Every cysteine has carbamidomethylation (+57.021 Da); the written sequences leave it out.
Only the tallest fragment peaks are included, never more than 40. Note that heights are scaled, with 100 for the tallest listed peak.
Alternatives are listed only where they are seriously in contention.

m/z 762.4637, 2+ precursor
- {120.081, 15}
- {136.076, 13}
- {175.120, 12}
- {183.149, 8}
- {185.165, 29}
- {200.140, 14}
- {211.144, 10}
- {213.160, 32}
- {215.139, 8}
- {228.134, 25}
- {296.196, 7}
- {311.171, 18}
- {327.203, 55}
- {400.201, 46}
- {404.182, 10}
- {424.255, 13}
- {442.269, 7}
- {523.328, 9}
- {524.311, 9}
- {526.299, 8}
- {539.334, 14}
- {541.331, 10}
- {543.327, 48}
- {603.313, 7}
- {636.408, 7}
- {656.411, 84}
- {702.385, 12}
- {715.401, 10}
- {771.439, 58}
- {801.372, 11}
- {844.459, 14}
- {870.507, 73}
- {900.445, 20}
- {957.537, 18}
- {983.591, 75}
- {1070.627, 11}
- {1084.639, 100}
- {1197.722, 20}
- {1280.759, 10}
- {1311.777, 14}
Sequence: VLNLTLVDLPGLTR - 99%
Modified residues: none | Formula: C69H122N18O20 | Calculated monoisotopic mass: 1522.9083 Da | Taxon: Sordaria macrospora | Termini: one end was not made by the enzyme | Stretches of unproven order: V1-L2, P10-T13
Peak labels: [(175.12, "y1"), (183.15, "LP-CO internal"), (185.17, "a2"), (200.14, "LN-CO internal"), (211.14, "LP internal"), (213.16, "b2"), (215.14, "LT internal"), (228.13, "LN internal"), (327.20, "b3"), (442.27, "LNLT internal"), (523.33, "b5-H2O"), (524.31, "b5-NH3"), (526.30, "y5-NH3"), (541.33, "b5"), (543.33, "y5"), (636.41, "b6-H2O"), (656.41, "y6"), (771.44, "y7"), (870.51, "y8"), (983.59, "y9"), (1084.64, "y10"), (1197.72, "y11"), (1311.78, "y12")]

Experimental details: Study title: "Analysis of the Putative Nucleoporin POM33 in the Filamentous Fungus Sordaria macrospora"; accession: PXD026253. Organism(s): Sordaria macrospora. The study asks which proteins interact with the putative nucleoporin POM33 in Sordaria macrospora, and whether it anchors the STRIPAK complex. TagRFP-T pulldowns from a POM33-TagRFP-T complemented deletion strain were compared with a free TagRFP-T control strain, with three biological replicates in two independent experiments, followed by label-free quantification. The sample: material: mycelium; medium: biomalt maize medium (BMM), liquid; time: 3 days growth; extract: anti-TagRFP-T pulldown, in-gel tryptic digest. Peptides were produced with trypsin as the protease. Instrument: Q Exactive HF. Charge deconvolution was applied to those fragments whose charge was readable.